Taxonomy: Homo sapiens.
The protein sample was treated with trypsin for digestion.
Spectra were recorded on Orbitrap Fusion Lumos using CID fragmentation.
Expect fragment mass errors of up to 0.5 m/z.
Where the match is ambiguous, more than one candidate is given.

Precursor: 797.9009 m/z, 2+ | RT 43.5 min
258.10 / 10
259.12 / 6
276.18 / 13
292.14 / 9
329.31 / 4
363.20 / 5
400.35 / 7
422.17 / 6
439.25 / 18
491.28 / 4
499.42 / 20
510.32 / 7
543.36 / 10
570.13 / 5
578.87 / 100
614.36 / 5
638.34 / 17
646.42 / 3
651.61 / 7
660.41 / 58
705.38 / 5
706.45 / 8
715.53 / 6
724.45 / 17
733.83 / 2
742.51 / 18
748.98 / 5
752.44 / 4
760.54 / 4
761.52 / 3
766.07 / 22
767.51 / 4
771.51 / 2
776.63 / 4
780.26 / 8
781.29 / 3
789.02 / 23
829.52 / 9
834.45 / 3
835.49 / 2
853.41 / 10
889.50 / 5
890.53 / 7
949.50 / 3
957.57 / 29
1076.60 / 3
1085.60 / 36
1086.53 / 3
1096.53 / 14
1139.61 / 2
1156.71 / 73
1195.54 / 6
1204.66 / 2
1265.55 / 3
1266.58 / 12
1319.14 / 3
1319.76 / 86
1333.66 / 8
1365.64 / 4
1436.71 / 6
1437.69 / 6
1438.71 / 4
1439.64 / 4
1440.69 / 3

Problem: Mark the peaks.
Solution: 276.18 = y2; 439.25 = y3; 510.32 = y4; 638.34 = y5; 853.41 = y7; 1096.53 = y9; 1195.54 = y10; 400.35 = b2; 499.42 = b3; 614.36 = b4; 742.51 = b5; 829.52 = b6; 957.57 = b7; 1085.60 = b8; 1156.71 = b9; 1319.76 = b10; 258.10 = y2-H2O; 422.17 = y3-NH3; 724.45 = b5-H2O; 1139.61 = b9-NH3; 789.02 = prec-H2O++; 1086.53 = b8 isotope

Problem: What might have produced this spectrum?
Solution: [TMT6plex]-GIVDQSQQAYQE
Conf.: 99%
Also possible: none close

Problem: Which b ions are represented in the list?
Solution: b2, b3, b4, b5, b6, b7, b8, b9 and b10.

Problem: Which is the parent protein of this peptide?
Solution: 14-3-3 protein zeta/delta (YWHAZ, P63104), residues 140 to 151.

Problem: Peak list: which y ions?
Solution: y2, y3, y4, y5, y7, y9 and y10.

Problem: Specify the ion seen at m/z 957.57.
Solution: Peak at m/z 957.57, assigned b7: the first 7 residues (GIVDQSQ), charge 1+.